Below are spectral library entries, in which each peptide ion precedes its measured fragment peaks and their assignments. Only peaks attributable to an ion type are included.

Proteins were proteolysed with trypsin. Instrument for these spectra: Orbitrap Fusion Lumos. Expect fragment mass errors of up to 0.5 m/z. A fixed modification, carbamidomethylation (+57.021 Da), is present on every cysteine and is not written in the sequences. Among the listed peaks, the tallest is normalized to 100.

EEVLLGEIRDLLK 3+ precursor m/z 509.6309
129.1 24 y(1)-H2O
147.1 36 y(1)
231.2 20 a(2)
241.2 18 b(2)-H2O
259.1 17 b(2)
312.2 15 b(6)-H2O^2
340.2 43 b(3)-H2O
373.3 14 y(3)
379.4 21 y(6)^2
453.3 24 b(4)-H2O
472.5 100 y(8)^2
528.8 72 y(9)^2
585.3 34 y(10)^2
623.4 12 b(6)-H2O
635.2 37 y(11)^2
943.5 26 y(8)
944.5 18 y(8) 13C
Match confidence: confident